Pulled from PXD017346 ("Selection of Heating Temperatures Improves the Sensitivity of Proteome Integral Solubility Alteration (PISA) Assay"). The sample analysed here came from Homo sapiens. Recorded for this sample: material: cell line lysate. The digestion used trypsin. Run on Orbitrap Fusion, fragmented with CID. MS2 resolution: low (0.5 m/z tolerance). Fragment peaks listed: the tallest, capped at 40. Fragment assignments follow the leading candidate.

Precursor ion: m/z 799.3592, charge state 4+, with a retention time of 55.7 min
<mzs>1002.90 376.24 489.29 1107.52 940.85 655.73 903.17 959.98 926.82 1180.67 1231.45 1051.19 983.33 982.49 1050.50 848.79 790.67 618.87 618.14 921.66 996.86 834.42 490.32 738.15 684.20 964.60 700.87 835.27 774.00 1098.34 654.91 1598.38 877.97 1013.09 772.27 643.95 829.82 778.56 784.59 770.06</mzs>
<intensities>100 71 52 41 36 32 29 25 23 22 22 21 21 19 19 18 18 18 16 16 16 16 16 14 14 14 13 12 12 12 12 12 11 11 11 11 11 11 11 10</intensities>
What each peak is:
* 376.24 = y1
* 489.29 = y2
* 655.73 = y14^3+
* 959.98 = b16-H2O^2+
* 1180.67 = b19^2+
* 1231.45 = b10
* 982.49 = y6
* 1050.50 = b17^2+
* 618.14 = y3
* 490.32 = y2 iso1
* 1013.09 = b8
* 778.56 = y4
Proposed peptide: [+42.0106]-MEDSM[+15.9949]DMDMSPLRPQNYLFGC[+57.0215]ELK[+229.1629] (unlikely, 35%) or [+42.0106]-M[+15.9949]EDSMDMDMSPLRPQNYLFGC[+57.0215]ELK[+229.1629] (unlikely, 30%) or [+42.0106]-MEDSMDM[+15.9949]DMSPLRPQNYLFGC[+57.0215]ELK[+229.1629] (unlikely, 25%) or [+42.0106]-MEDSMDMDM[+15.9949]SPLRPQNYLFGC[+57.0215]ELK[+229.1629] (unlikely, 10%)
Too few site-determining ions to place the modification firmly.
Protein match: Nucleophosmin (NPM1, P06748)